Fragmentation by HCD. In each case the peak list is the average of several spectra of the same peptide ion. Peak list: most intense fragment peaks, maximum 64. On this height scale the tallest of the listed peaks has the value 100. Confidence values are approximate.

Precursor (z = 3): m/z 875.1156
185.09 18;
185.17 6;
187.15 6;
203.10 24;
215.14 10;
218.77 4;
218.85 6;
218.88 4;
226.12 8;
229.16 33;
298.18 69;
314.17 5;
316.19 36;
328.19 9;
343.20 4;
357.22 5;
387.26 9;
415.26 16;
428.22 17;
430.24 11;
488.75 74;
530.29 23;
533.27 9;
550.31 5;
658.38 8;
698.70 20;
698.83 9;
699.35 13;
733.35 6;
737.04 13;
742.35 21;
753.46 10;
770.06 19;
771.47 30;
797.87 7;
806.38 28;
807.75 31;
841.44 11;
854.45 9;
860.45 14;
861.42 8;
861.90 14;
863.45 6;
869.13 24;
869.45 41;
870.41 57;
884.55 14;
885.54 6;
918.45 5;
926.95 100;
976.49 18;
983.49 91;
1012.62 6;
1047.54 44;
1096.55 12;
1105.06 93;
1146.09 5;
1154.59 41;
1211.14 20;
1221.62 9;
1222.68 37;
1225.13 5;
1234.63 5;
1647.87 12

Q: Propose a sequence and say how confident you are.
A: TTLVDKLLQQSGTFDSRAETQER, very high

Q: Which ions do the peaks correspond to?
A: 926.95 y16++ | 1105.06 y19++ | 983.49 y17++ | 488.75 y8++ | 298.18 b3-H2O | 870.41 y15++ | 1047.54 y18++ | 869.45 p-NH3+++ | 1154.59 y20++ | 316.19 b3 | 807.75 y21+++ | 771.47 b7 | 806.38 y14++ | 203.10 b2 | 869.13 p-H2O+++ | 742.35 y13++ | 1211.14 y21++ | 770.06 y20+++ | 976.49 y8 | 185.09 b2-H2O | 415.26 b4 | 861.90 y15-NH3++ | 884.55 b8 | 1647.87 b15 | 841.44 y22+++ | 753.46 b7-H2O | 215.14 TL internal | 533.27 y4 | 698.83 y12++ | 387.26 a4 | 328.19 LVD internal | 658.38 b6 | 797.87 y14-NH3++ | 187.15 TL-CO internal | 1012.62 b9 | 885.54 b8 isotope | 733.35 y6 | 1146.09 y20-NH3++ | 357.22 DKL internal | 1225.13 b22++ | 343.20 VDK internal